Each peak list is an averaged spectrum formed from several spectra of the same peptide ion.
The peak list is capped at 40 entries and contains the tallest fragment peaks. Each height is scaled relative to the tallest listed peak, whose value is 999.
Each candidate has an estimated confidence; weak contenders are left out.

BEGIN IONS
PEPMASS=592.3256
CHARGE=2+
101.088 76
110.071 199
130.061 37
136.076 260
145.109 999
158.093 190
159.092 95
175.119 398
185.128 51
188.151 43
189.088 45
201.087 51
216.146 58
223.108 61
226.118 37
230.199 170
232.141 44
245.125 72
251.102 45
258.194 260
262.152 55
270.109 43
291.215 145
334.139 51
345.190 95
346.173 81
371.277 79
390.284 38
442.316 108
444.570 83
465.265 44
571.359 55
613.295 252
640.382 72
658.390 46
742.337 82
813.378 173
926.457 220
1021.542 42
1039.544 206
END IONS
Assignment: (itraq4)-LLAESYTSR
Match probability: 99%
Modifications: an iTRAQ 4-plex tag on the N-terminus | Elemental formula: C49[13C]3H86N13[15N]O17 | Calculated mass: 1182.6366 Da | Backbone bonds with an ion: 7 of 8
Labelled peaks:
175.119 y1 +R
262.152 y2 +S
613.295 y5 +SYT
742.337 y6 +E
813.378 y7 +A
926.457 y8 +L
258.194 b1 +(itraq4)-L
371.277 b2 +L
442.316 b3 +A
571.359 b4 +E
658.390 b5 +S
158.093 y1-NH3
245.125 y2-NH3
345.190 y3-H2O
346.173 y3-NH3
640.382 b5-H2O
230.199 a1
185.128 internal-LA
189.088 internal-TS
201.087 internal-AE
223.108 internal-SY-CO
251.102 internal-SY
136.076 imm Y
145.109 intact tag

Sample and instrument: Source organism: Arabidopsis thaliana. Peptides were fragmented with HCD.